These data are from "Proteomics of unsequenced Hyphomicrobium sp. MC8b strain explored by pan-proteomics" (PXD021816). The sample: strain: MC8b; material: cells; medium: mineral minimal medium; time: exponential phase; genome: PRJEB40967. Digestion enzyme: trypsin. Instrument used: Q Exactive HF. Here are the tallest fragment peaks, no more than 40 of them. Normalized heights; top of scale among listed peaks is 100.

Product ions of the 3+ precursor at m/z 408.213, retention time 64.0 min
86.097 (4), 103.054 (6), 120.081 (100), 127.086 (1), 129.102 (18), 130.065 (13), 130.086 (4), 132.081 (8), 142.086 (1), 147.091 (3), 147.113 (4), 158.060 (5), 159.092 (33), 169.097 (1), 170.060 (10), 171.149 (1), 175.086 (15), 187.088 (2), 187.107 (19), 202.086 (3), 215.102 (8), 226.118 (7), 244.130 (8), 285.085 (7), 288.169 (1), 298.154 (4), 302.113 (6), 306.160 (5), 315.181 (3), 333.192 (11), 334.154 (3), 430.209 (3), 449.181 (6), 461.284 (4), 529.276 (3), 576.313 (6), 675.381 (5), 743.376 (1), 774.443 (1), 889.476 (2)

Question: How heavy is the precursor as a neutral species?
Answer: 1221.617 Da = 3 × (m/z − 1.00728).

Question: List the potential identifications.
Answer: FWDVVDKWK (0.99)

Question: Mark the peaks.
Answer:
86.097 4 unknown
103.054 6 unknown
120.081 100 imm. F
127.086 1 unknown
129.102 18 y1-H2O
130.065 13 unknown
130.086 4 y1-NH3
132.081 8 unknown
142.086 1 unknown
147.091 3 unknown
147.113 4 y1
158.060 5 unknown
159.092 33 imm. W
169.097 1 unknown
170.060 10 unknown
171.149 1 unknown
175.086 15 unknown
187.088 2 unknown
187.107 19 internal-DV-CO
202.086 3 unknown
215.102 8 internal-DV
226.118 7 unknown
244.130 8 internal-DK
285.085 7 unknown
288.169 1 unknown
298.154 4 unknown
302.113 6 internal-WD
306.160 5 a2
315.181 3 y2-H2O
333.192 11 y2
334.154 3 b2
430.209 3 internal-DKW
449.181 6 b3
461.284 4 y3
529.276 3 y8-H2O^2
576.313 6 y4
675.381 5 y5
743.376 1 unknown
774.443 1 y6
889.476 2 y7

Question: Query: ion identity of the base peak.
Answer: The m/z 120.081 peak is imm. F, meaning the immonium ion of phenylalanine.

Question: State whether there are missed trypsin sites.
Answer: Yes, 1; the enzyme did not cut after K7.

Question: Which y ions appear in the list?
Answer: y1, y2, y3, y4, y5, y6 and y7.

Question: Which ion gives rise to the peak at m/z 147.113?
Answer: Peak m/z 147.113 -> y1: the last residue (K), charge 1+.